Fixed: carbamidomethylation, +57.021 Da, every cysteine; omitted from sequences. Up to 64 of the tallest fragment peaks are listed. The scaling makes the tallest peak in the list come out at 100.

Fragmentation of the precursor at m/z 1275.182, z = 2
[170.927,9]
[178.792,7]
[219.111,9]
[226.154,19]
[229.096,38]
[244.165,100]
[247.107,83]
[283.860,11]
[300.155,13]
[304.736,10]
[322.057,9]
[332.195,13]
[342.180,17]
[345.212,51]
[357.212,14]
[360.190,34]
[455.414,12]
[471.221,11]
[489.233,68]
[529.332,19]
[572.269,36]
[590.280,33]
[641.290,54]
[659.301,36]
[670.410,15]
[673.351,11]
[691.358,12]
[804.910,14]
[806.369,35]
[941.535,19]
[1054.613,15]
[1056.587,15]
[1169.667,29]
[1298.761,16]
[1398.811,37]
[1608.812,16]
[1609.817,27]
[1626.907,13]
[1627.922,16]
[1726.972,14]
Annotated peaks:
mz,ion
244.165,y2
345.212,y3
529.332,y5
1056.587,y10
1169.667,y11
1398.811,y13
247.107,b2
360.190,b3
489.233,b4
590.280,b5
1608.812,b14
804.910,b14++
226.154,y2-H2O
229.096,b2-H2O
342.180,b3-H2O
471.221,b4-H2O
572.269,b5-H2O
659.301,b6-H2O
806.369,b7-H2O
219.111,a2
332.195,a3
300.155,GIE internal
357.212,KLD internal
1609.817,b14 M+1
Matches:
1. (+42.01)-FGIETSFVDITKLDIVEAAITPK (prob. 0.90)
PTMs: acetylation on the N-terminus
Bond coverage: 11 of 22
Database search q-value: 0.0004
Source protein: Cystathionine gamma-synthase (Fjoh_2131, A5FI08)
Organism: Flavobacterium johnsoniae

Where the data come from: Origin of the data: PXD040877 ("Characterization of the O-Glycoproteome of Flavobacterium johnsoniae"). Sample origin: Flavobacterium johnsoniae UW101. Sample details: strain: UW101; material: soluble fraction; extract: SDS-PAGE gel bands, trypsin digest. The proteins underwent trypsin digestion. These spectra were measured on Orbitrap Fusion Lumos.